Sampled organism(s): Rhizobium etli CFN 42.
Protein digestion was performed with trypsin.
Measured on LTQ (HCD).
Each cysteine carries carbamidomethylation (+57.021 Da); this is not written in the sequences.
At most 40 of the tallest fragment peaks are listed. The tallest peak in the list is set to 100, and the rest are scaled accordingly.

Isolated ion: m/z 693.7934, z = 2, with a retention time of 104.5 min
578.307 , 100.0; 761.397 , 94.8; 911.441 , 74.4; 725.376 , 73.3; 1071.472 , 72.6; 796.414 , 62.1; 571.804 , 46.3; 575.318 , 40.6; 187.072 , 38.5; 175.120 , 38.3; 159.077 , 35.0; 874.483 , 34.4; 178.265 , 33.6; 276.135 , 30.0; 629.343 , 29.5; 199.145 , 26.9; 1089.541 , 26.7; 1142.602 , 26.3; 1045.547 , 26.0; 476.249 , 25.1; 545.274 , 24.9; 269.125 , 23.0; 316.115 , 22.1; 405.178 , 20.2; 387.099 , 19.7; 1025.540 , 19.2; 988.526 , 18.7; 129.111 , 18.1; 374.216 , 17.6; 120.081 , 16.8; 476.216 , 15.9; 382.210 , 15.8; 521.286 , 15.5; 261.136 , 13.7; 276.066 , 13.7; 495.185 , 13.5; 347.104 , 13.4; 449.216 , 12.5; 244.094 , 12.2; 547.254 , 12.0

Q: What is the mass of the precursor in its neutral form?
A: 1385.572 Da, where the mass equals 2 times (m/z − 1.00728).

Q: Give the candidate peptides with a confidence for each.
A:
#1 DAECDAFGFQAR, probability 99%

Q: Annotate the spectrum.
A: 120.08 (Imm-F), 159.08 (a(2)), 175.12 (y(1)), 187.07 (b(2)), 276.07 (internal CD), 276.14 (internal FQ), 316.12 (b(3)), 347.10 (internal CDA), 374.22 (y(3)), 521.29 (y(4)), 578.31 (y(5)), 725.38 (y(6)), 796.41 (y(7)), 911.44 (y(8)), 1071.47 (y(9))
Probable co-eluting peptide: AGDPGNLWVTAER/2 at m/z 693.35, with 244.09 (b(3)), 476.25 (y(4)), 575.32 (y(5)), 761.40 (y(6)), 874.48 (y(7)), 988.53 (y(8)), 1045.55 (y(9)), 1142.60 (y(10))